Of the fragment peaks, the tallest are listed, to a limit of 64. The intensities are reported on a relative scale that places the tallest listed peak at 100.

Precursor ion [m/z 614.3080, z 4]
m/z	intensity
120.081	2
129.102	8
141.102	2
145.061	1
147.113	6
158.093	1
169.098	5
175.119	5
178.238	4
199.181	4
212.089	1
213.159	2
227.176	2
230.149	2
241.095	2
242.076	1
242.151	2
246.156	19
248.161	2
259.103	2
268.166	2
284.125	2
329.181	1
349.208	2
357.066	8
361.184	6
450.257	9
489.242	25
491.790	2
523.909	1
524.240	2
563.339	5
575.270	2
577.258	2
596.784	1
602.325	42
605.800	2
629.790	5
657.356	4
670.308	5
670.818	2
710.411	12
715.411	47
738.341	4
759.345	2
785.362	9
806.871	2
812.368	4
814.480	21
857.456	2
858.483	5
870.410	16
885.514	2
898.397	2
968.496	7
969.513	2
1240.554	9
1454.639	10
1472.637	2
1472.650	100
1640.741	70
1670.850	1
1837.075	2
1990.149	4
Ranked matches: {"KTESEPSHSSTSVDPAVLLQDAR": "99%"}
Modified residues: none; Molecular formula: C102H168N30O40; Theoretical neutral mass: 2453.2034 Da; Mass error: -0.2 ppm; Share of listed intensity explained: 80%; Bond coverage: 13 of 22; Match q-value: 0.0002
Explained peaks:
mz,ion
1472.650,b14
1640.741,b16
715.411,y6
602.325,y5
489.242,y4
814.480,y7
246.156,y2
870.410,b17(2+)
1454.639,b14-H2O
785.362,b15(2+)
1240.554,b12-H2O
361.184,y3
670.308,b13-H2O(2+)
175.119,y1
629.790,b12(2+)
169.098,int PA
199.181,int LL-CO
812.368,b16-NH3(2+)
349.208,y6-H2O(2+)
213.159,int VL
575.270,b5
577.258,b11-H2O(2+)
284.125,int DPA
230.149,b2
242.151,int LQ
885.514,y8
524.240,b15(3+) iso1
491.790,y9(2+)
268.166,int PAV
759.345,b7
227.176,int LL
141.102,int PA-CO
523.909,b15(3+)
158.093,y1-NH3

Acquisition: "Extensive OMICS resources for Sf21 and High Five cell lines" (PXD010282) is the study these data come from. The study covers Spodoptera frugiperda and Trichoplusia ni. Experimental condition: strain: High Five; material: cells; extract: tryptic peptides, high pH reversed-phase prefractionated; method: MaxQuant Andromeda peak list, HCD FTMS. Enzyme: trypsin. Note that fragments of known charge are reported as if singly charged.